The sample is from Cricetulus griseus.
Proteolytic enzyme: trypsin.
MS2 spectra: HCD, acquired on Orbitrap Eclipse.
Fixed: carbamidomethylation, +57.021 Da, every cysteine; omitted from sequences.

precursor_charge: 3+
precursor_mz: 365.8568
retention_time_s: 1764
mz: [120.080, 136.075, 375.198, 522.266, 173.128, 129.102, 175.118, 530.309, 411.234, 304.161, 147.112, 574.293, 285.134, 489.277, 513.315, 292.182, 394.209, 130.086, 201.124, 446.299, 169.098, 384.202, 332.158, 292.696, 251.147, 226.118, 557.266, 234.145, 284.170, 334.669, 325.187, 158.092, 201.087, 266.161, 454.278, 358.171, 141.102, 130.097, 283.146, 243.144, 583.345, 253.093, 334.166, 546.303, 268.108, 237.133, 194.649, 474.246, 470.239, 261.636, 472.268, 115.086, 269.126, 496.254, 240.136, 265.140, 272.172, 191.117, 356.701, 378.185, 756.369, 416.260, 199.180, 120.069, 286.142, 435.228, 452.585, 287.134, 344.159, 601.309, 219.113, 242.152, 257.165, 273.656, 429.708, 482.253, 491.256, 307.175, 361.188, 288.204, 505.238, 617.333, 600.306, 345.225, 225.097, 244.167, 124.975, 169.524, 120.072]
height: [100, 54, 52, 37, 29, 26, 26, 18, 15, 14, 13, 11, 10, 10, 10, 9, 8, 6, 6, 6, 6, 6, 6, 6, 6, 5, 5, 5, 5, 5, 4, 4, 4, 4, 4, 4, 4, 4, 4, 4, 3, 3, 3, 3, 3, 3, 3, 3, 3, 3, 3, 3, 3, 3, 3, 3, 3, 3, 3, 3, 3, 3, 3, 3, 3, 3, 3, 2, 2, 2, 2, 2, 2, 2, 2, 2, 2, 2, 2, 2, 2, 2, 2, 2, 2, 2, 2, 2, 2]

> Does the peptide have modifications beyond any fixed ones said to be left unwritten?
Nope.

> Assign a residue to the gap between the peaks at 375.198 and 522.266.
Subtraction gives 147.068, which matches the residue mass of phenylalanine (F) (147.068).

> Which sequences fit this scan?
NKPAYFAER
Confidence in the match: secure
Also possible: n/a

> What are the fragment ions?
y1 175.12, y2 304.16, y3 375.20, y4 522.27, y4 2+ 261.64, y6 756.37, y8 2+ 491.26, b2 243.14, b4 411.23, b5 574.29, b6 2+ 361.19, y1-NH3 158.09, y2-NH3 287.13, y3-NH3 358.17, y4-NH3 505.24, y5-H2O 2+ 334.17, y8-H2O 2+ 482.25, b2-NH3 226.12, b4-NH3 394.21, b5-NH3 557.27, a5 546.30, internal-PA-CO 141.10, internal-PA 169.10, internal-FA-CO 191.12, internal-AE 201.09, internal-FA 219.11, internal-PAY 332.16, F immonium 120.08, Y immonium 136.08

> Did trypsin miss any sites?
There are none.